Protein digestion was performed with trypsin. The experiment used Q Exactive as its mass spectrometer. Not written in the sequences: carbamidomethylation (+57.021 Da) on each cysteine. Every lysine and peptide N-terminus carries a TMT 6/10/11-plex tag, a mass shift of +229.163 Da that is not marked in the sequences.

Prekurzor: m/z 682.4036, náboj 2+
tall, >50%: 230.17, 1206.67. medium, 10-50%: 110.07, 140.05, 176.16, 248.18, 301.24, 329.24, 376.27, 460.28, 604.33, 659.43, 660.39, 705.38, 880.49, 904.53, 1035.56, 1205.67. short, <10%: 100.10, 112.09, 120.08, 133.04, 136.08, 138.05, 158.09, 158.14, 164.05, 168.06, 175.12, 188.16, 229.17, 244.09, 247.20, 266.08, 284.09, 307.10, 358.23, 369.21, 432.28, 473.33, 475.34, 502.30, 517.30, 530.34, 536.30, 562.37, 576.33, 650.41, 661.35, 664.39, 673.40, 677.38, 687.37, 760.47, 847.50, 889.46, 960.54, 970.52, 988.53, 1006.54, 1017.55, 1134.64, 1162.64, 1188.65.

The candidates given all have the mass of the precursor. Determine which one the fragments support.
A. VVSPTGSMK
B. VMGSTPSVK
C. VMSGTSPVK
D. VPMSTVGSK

Candidate B: VMGSTPSVK. Per candidate, the matched b and y ions number 4 for A, 15 for B, 12 for C and 4 for D.

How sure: confident
Assignments:
- 230.17: cleaved tag
- 301.24: a1
- 329.24: b1
- 376.27: y1
- 432.28: a2
- 460.28: b2
- 475.34: y2
- 517.30: b3
- 562.37: y3
- 576.33: a4
- 604.33: b4
- 659.43: y4
- 673.40: prec-H2O 2+
- 677.38: a5
- 687.37: b5-H2O
- 705.38: b5
- 760.47: y5
- 847.50: y6
- 889.46: b7
- 904.53: y7
- 960.54: a8
- 970.52: b8-H2O
- 988.53: b8
- 1017.55: y8-H2O
- 1035.56: y8